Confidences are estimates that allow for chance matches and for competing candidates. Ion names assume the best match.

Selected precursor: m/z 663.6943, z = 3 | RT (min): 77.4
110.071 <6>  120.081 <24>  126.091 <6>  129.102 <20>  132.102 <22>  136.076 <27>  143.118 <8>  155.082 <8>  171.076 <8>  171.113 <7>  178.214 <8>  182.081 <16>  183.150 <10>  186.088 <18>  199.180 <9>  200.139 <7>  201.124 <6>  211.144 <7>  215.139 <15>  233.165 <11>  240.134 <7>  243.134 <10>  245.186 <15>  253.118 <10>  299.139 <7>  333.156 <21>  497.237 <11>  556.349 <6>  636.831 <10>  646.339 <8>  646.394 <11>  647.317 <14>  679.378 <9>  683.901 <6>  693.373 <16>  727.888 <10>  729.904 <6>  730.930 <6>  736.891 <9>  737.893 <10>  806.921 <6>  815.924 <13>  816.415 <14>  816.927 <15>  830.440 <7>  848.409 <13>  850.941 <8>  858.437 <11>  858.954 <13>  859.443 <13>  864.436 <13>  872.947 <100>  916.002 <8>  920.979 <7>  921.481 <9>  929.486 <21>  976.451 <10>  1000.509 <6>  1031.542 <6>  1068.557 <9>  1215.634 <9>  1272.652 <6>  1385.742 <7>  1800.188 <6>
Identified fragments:
m/z 872.947: b16++
m/z 120.081: imm(F)
m/z 132.102: y1+
m/z 929.486: b17++
m/z 693.373: b12++
m/z 245.186: y2+
m/z 215.139: a2+
m/z 864.436: b16-NH3++
m/z 815.924: b15++
m/z 858.437: b7+
m/z 727.888: b13-H2O++
m/z 183.150: internal PL-CO
m/z 243.134: b2+
m/z 636.831: b11++
m/z 1068.557: b9+
m/z 1215.634: b10+
m/z 921.481: b17-NH3++ isotope
m/z 736.891: b13++
m/z 143.118: internal GI-CO
m/z 1385.742: b12+
m/z 920.979: b17-NH3++
m/z 211.144: internal PL
m/z 171.113: internal GI
m/z 830.440: a7+
m/z 806.921: b15-H2O++
m/z 1272.652: b11+
m/z 201.124: internal IS
Interpretation: LESDRKEPLFGISTGNLI
Match confidence: very high, 99%
Mods: none
Calculated monoisotopic mass: 1988.0579 Da
Precursor mass error: +1.6 ppm
Explained intensity: 50%
From protein: Carbamoyl-phosphate synthase [ammonia], mitochondrial (CPS1, P31327)
Residues: 282-299
Precursor neutral mass: 1988.061 Da

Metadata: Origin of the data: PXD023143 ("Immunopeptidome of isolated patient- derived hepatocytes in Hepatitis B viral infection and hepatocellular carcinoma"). The sample originates from Homo sapiens. Conditions of this sample: extract: HLA-I bound peptides (immunoprecipitation). No protease was used to prepare these peptides. Spectra were acquired by HCD fragmentation; the instrument was Orbitrap Fusion Lumos.